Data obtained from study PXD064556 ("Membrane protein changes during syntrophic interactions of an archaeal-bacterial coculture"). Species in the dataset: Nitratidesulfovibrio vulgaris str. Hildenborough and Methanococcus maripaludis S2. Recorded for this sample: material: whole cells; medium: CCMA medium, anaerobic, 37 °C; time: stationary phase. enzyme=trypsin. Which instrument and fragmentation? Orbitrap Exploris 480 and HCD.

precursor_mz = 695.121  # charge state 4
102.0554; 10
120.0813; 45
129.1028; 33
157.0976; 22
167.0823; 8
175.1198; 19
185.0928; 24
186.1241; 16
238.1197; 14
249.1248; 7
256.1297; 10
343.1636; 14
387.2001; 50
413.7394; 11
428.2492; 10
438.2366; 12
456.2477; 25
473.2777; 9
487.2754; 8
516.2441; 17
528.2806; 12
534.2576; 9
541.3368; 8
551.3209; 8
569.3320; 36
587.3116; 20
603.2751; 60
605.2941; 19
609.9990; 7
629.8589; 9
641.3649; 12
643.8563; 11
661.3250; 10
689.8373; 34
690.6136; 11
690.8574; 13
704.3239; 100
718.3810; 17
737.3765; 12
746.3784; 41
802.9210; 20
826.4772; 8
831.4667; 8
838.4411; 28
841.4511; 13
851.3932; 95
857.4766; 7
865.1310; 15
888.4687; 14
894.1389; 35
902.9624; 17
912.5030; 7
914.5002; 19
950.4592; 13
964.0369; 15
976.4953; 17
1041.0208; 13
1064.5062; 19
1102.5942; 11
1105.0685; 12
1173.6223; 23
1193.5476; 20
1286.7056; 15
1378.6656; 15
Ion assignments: y(1) +R = 175.1198, y(3) +PD = 387.2001, y(4) +E = 516.2441, y(5) +S = 603.2751, y(6) +T = 704.3239, y(7) +F = 851.3932, y(8) +V = 950.4592, y(9) +N = 1064.5062, y(10) +E = 1193.5476, y(11)++ +K = 661.3250, y(12) +G = 1378.6656, y(12)++ = 689.8373, y(13)++ +I = 746.3784, y(14)++ +I = 802.9210, y(15)++ +A = 838.4411, y(16)++ +E = 902.9624, y(17)++ +F = 976.4953, y(18)++ +E = 1041.0208, y(19)++ +K = 1105.0685, y(22)+++ +SLI = 841.4511, y(23)+++ +A = 865.1310, y(24)+++ +S = 894.1389, b(2) +PS = 185.0928, b(3) +A = 256.1297, b(4) +S = 343.1636, b(5) +L = 456.2477, b(6) +I = 569.3320, b(8) +KE = 826.4772, b(8)++ = 413.7394, b(9)++ +F = 487.2754, b(11) +EA = 1173.6223, b(11)++ = 587.3116, b(12) +I = 1286.7056, b(12)++ = 643.8563, b(16)++ = 857.4766, b(17)++ +N = 914.5002, b(17)+++ = 609.9990, b(18)++ +V = 964.0369, y(13)-H2O++ = 737.3765, b(2)-H2O = 167.0823, b(3)-H2O = 238.1197, b(5)-H2O = 438.2366, b(6)-H2O = 551.3209, a(2) = 157.0976, a(5) = 428.2492, a(6) = 541.3368, prec-H2O++++ = 690.6136, prec-NH3++++ = 690.8574, internal GK = 186.1241, internal FT = 249.1248, internal KEFE = 534.2576, Imm-E = 102.0554, Imm-F = 120.0813
Top hit: PSASLIKEFEAIIGKENVFTSEPDR - firm, 99%
Modified residues: none
Formula: C124H197N31O41
Calculated mass: 2776.4283 Da
Bonds covered: 23 of 24
Observed mass: 2776.455 Da
Order not fixed by the main ion series: P23-D24